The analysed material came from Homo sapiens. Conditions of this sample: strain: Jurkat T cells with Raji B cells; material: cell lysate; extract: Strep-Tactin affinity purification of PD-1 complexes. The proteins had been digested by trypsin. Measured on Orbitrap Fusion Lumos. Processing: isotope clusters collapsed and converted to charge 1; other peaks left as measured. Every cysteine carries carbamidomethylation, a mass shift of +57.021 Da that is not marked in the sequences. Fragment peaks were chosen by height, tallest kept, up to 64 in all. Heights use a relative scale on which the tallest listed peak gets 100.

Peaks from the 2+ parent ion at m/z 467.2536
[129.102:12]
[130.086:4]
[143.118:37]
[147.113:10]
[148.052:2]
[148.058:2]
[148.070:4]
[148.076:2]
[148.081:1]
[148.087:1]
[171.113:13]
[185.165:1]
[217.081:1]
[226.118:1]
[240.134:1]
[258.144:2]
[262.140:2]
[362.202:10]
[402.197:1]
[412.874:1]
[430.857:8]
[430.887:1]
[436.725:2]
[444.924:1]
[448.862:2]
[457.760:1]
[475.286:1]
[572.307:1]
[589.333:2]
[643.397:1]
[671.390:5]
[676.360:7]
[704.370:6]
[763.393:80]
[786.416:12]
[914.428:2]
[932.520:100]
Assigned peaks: 129.102 y1-H2O; 130.086 y1-NH3; 143.118 a2; 147.113 y1; 171.113 b2; 240.134 b3-H2O; 258.144 b3; 362.202 y3; 402.197 SSNI internal; 475.286 y4; 572.307 b6; 589.333 y5; 676.360 y6; 763.393 y7
Best hit: AVSSNISQK (prob. 99%)
PTMs: none; Chemical formula: C38H68N12O15; Theoretical neutral mass: 932.4927 Da; Precursor error: -0.1 ppm; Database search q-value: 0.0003; Protein match: Intermembrane lipid transfer protein VPS13C (VPS13C, Q709C8); Taxon: Homo sapiens; Residues the ladder does not order: A1-V2, S7-Q8